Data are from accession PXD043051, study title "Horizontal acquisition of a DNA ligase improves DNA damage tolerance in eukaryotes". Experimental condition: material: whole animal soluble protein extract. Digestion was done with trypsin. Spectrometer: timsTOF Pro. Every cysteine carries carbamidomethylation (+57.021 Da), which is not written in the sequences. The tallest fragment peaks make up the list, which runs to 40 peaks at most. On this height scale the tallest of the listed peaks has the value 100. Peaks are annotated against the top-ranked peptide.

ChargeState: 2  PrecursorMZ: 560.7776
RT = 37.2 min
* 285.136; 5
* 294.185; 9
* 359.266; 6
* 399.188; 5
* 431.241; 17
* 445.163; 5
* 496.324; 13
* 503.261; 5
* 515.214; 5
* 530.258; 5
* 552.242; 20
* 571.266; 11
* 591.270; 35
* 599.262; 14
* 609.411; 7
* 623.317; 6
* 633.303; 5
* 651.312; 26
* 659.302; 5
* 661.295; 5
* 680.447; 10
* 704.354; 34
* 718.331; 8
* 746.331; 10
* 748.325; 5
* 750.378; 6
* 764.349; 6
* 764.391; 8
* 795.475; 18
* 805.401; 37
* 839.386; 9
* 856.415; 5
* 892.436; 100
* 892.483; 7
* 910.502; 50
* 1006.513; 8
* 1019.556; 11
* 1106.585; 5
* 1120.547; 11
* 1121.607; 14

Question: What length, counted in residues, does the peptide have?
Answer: The peptide is 9 residues long.

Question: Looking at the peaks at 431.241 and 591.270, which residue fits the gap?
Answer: The match is cysteine (C) with carbamidomethylation: gap 160.029, residue mass 160.031.

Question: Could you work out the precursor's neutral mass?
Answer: Multiplying (m/z − 1.00728) by 2 gives a neutral mass of 1119.541 Da.

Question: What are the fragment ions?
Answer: 294.185 (y2) | 431.241 (y3) | 591.270 (y4) | 704.354 (y5) | 805.401 (y6) | 892.436 (y7) | 503.261 (y8^2) | 399.188 (b4-H2O) | 1120.547 (precursor) | 285.136 (int. HF) | 445.163 (int. CHF)

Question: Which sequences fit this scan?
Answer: DLSTICHFK, 0.99

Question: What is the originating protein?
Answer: U-box domain-containing protein (JYZ213_LOCUS655, A0A813MJJ5, Adineta steineri), residues 232 to 240 (other genes whose proteins hold it: 6).